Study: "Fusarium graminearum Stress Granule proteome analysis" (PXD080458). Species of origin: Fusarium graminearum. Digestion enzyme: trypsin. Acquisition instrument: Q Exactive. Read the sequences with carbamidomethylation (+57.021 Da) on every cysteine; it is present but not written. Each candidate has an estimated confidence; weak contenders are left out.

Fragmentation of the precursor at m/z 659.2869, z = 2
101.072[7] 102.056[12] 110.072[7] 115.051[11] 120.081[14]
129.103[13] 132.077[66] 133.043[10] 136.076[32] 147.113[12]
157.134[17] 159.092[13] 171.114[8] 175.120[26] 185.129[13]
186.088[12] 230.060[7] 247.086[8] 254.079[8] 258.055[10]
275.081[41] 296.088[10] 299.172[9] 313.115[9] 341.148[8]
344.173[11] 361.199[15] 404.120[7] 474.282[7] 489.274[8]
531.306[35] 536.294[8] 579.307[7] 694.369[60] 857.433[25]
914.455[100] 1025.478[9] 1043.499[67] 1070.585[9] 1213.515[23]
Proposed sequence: NCEGYYGLWR (99%)
Mods: only the fixed ones; Error: -1.2 ppm; Bonds covered: 8 of 9; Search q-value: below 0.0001; Species: Gibberella zeae; Observed mass: 1316.559 Da; Residues whose order the peaks leave open: N1-C2
Annotated peaks:
102.056,Imm-E
133.043,Imm-C(cam)
136.076,Imm-Y
159.092,Imm-W
171.114,int(GL)
175.120,y_1
247.086,a_2
258.055,b_2-17
275.081,b_2
344.173,y_2-17
361.199,y_2
404.120,b_3
474.282,y_3
531.306,y_4
694.369,y_5
857.433,y_6
914.455,y_7
1025.478,y_8-18
1043.499,y_8